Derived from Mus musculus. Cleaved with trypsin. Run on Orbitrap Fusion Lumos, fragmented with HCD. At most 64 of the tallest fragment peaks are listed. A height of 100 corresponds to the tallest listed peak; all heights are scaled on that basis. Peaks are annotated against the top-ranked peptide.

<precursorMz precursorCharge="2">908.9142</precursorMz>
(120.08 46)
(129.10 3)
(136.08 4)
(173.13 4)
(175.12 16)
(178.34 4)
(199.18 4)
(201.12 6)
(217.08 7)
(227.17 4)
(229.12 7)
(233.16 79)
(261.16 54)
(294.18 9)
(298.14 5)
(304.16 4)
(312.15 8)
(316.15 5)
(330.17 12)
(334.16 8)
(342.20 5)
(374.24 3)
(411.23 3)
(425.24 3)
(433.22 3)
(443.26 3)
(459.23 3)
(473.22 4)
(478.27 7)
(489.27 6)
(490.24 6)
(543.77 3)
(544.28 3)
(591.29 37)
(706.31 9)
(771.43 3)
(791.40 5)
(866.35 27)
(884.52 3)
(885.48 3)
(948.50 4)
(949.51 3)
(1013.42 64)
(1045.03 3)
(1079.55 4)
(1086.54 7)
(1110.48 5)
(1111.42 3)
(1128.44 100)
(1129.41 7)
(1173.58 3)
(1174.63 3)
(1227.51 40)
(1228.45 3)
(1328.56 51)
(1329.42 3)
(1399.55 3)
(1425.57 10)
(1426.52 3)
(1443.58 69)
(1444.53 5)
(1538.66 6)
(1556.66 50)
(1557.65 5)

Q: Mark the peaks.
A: 1128.44 is y8+, 233.16 is a2+, 1443.58 is y11+, 1013.42 is y7+, 261.16 is b2+, 1328.56 is y10+, 1556.66 is y12+, 120.08 is imm(F), 1227.51 is y9+, 591.29 is y4+, 866.35 is y6+, 175.12 is y1+, 330.17 is internal-LDT, 1425.57 is y11-H2O+, 706.31 is y5+, 312.15 is internal-LDT-H2O, 229.12 is internal-LD, 217.08 is internal-DT, 201.12 is internal-TV, 489.27 is b4+, 490.24 is y3+, 1538.66 is y12-H2O+, 342.20 is internal-LLD, 199.18 is internal-LL-CO, 304.16 is y2+, 173.13 is internal-TV-CO, 227.17 is internal-LL, 473.22 is y3-NH3+, 1111.42 is y8-NH3+, 374.24 is b3+

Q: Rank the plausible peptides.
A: FLLDTVDFC(cam)DTWER
ID confidence: firm, 99%